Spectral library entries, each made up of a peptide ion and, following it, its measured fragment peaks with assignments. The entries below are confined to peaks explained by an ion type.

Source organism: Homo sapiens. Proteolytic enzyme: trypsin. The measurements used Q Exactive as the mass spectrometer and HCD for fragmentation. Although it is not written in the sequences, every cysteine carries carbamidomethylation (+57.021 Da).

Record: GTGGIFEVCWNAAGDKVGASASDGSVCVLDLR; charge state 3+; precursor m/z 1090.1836
228.134 | 226 [int GGI]
273.119 | 228 [b4]
277.116 | 158 [int FE]
288.202 | 1000 [y2]
368.194 | 101 [b5-H2O]
403.227 | 60 [y3]
461.158 | 74 [int CWN]
743.378 | 66 [b8-H2O]
757.395 | 90 [y6-H2O]
874.485 | 69 [y7]
1018.539 | 473 [y9]
1081.528 | 96 [y22(2+)]
1133.548 | 80 [y10]
1174.566 | 81 [y23(2+)]
1202.561 | 70 [y11-H2O]
1220.598 | 270 [y11]
1246.081 | 59 [y24-NH3(2+)]
1254.575 | 78 [y24(2+)]
1291.630 | 246 [y12]
1304.118 | 103 [y25(2+)]
1304.622 | 201 [y25(2+)+i]
1368.641 | 193 [y26(2+)]
1378.672 | 256 [y13]
1433.669 | 83 [b29(2+)]
1442.157 | 167 [y27(2+)]
1449.687 | 95 [y14]
1506.709 | 650 [y15]
1605.782 | 235 [y16]
1744.813 | 62 [b17-H2O]
1905.933 | 80 [y19]
Probability: 0.99